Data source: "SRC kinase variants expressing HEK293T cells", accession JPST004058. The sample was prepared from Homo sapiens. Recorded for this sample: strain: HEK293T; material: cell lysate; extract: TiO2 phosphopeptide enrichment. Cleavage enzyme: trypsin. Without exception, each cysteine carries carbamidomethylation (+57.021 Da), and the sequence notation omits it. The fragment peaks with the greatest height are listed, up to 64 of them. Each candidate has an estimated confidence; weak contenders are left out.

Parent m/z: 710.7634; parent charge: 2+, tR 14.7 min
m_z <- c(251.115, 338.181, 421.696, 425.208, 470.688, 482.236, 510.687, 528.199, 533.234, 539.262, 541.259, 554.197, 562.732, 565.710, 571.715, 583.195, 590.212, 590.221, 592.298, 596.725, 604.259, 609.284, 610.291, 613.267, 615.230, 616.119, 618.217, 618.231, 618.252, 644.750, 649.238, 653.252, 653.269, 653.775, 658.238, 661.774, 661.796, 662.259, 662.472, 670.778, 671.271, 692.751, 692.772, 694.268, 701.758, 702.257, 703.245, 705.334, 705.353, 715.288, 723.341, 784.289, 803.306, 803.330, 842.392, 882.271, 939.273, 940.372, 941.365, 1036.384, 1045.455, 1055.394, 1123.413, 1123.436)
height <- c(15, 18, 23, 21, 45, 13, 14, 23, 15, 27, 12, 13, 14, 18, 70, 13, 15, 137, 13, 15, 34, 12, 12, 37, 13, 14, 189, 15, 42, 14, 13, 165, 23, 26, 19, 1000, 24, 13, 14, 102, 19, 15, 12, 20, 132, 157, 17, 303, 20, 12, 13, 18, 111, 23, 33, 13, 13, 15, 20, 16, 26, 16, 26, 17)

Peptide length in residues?
Peptide length = 12 residues.

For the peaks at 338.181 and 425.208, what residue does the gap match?
The gap equals 87.027 and corresponds to serine (S), which has a residue mass of 87.032.

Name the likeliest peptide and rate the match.
DYSDHPS[Phospho]GGSYR
Probability correct: 0.99

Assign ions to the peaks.
y2 338.181 | y3 425.208 | y4 482.236 | y5 539.262 | y7 803.306 | y8 940.372 | y8++ 470.688 | y9 1055.394 | y9++ 528.199 | y10++ 571.715 | y11++ 653.252 | b5 618.217 | b7 882.271 | b8 939.273 | y7-H3PO4 705.334 | y8-H3PO4 842.392 | y8-H3PO4++ 421.696 | y11-H3PO4++ 604.259 | b7-H3PO4 784.289 | a5 590.221 | parent-H3PO4++ 661.774 | parent-H2O++ 701.758 | parent-NH3++ 702.257

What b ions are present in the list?
b5, b7 and b8.

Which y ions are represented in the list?
y2, y3, y4, y5, y7, y8, y9, y10 and y11.

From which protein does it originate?
RNA-binding motif protein, X chromosome (RBMX, P38159), residues 271 to 282; it is shared, with other genes numbering 1.

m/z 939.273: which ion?
m/z 939.273 is assigned as b8, that is, the first 8 residues (DYSDHPSG), charge 1+.